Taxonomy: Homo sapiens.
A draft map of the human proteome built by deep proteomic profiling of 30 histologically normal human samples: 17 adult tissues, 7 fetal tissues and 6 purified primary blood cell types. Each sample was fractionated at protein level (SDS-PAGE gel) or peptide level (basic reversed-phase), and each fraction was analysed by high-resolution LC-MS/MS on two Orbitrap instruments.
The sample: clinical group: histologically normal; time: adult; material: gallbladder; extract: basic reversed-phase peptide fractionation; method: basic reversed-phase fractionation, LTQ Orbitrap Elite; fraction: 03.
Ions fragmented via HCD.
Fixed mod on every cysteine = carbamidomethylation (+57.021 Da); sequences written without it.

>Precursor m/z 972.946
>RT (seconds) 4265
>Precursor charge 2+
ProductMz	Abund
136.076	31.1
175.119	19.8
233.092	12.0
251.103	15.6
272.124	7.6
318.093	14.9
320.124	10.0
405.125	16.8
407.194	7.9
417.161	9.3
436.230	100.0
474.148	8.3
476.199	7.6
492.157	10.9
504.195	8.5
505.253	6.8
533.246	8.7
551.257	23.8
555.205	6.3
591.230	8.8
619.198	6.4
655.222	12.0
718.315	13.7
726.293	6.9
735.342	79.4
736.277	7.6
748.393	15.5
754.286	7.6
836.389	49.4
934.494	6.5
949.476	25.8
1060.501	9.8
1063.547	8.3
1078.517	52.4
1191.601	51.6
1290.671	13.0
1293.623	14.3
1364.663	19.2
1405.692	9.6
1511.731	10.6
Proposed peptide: YSSSDDVIELTPSN[Deamidated]FNR 95%
Molecular formula: C83H125N21O33
Intensity explained: 80%
Source protein: Protein disulfide-isomerase A6 (PDIA6, Q15084)
Species: Homo sapiens
Precursor neutral mass: 1943.877 Da
Order not shown by the fragments: Y1-S2, S3-D5, P12-S13, F15-N16
Identified fragments: 436.23 is y3, 735.34 is y6, 1078.52 is y9, 1191.60 is y10, 836.39 is y7, 136.08 is Imm-Y, 949.48 is y8, 551.26 is y4, 175.12 is y1, 405.13 is int. SSDD, 251.10 is b2, 318.09 is int. SDD, 718.32 is y6-17, 1290.67 is y11, 233.09 is b2-18, 655.22 is b6, 320.12 is b3-18, 1060.50 is y9-18, 1405.69 is y12, 417.16 is int. SDDV, 533.25 is y4-18, 754.29 is b7, 736.28 is b7-18, 726.29 is a7